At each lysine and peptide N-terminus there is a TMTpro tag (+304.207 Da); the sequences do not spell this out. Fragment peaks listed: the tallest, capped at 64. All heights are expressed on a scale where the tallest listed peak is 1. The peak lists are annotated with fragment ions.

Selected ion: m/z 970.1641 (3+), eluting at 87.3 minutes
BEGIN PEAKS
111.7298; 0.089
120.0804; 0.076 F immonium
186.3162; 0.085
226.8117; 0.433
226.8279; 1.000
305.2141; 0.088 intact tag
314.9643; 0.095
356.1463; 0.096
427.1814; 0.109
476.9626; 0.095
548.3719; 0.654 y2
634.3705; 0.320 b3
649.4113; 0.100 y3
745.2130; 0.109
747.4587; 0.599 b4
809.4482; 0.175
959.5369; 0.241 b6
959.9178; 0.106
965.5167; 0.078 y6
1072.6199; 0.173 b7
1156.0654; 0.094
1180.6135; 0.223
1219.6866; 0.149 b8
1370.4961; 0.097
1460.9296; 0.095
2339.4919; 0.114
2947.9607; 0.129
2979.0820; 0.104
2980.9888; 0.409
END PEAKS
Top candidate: TVELPDLFIGEM(+15.99)DYDSNTPK (90%)
Modifications: oxidation on M12
Precursor error: -0.1 ppm
Matched intensity: 40%
Source protein: Protein-arginine deiminase C-terminal domain-containing protein (Bd1936, Q6MLS0)
Protein positions: 460-479
Protein's organism: Bdellovibrio bacteriovorus
Residues whose order the peaks leave open: T1-E3, P5-D6, I9-Y14, D15-N17, P19-K20

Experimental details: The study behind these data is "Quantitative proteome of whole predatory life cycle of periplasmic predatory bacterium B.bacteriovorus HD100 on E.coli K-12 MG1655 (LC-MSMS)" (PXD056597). The sample was taken from Bdellovibrio bacteriovorus HD100. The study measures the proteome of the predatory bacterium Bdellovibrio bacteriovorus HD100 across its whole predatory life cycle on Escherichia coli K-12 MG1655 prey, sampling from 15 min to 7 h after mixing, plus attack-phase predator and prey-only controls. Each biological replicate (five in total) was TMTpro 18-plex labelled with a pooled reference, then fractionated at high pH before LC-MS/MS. Sample conditions: strain: HD100 and K-12 MG1655; material: cell pellet; genotype: wild type; medium: Ca/HEPES buffer. For digestion, trypsin was used. The instrument was Orbitrap Fusion Lumos.